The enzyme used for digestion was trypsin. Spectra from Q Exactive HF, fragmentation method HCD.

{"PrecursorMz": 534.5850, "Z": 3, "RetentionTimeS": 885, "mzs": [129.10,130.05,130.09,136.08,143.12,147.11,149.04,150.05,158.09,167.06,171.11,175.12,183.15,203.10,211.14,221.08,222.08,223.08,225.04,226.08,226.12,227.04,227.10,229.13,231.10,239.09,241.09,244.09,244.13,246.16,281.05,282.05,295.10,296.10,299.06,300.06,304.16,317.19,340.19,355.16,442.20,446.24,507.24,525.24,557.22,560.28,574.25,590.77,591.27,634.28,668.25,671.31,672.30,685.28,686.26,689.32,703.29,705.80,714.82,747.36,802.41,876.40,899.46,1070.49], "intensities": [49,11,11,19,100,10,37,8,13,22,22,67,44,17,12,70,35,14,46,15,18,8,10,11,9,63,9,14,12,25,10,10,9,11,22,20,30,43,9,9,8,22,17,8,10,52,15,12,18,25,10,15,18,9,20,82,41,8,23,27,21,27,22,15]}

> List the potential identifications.
DKSENEPIENEAAR
Confidence: 98%

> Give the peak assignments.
{"y(1) +R": 175.12, "y(2) +A": 246.16, "y(3) +A": 317.19, "y(4) +E": 446.24, "y(5) +N": 560.28, "y(6) +E": 689.32, "y(7) +I": 802.41, "y(8) +P": 899.46, "b(2) +DK": 244.13, "b(5) +SEN": 574.25, "b(6) +E": 703.29, "y(1)-NH3": 158.09, "y(2)-NH3": 229.13, "y(6)-H2O": 671.31, "y(6)-NH3": 672.30, "b(2)-H2O": 226.12, "b(2)-NH3": 227.10, "b(4)-H2O": 442.20, "b(5)-NH3": 557.22, "b(6)-H2O": 685.28, "b(6)-NH3": 686.26, "b(11)-H2O 2+": 634.28, "b(13)-NH3 2+": 705.80, "internal EPI": 340.19}

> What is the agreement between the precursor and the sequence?
Taking 534.5849 as the calculated m/z, the error equals +0.2 ppm.

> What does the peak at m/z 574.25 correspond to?
At m/z 574.25: b(5), corresponding to the first 5 residues (DKSEN), charge 1+.

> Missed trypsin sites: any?
Cleavage did not occur after K2; the total is 1.

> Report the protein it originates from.
Succinate--CoA ligase [GDP-forming] subunit beta, mitochondrial (Suclg2, Q9Z2I8), residues 279 to 292.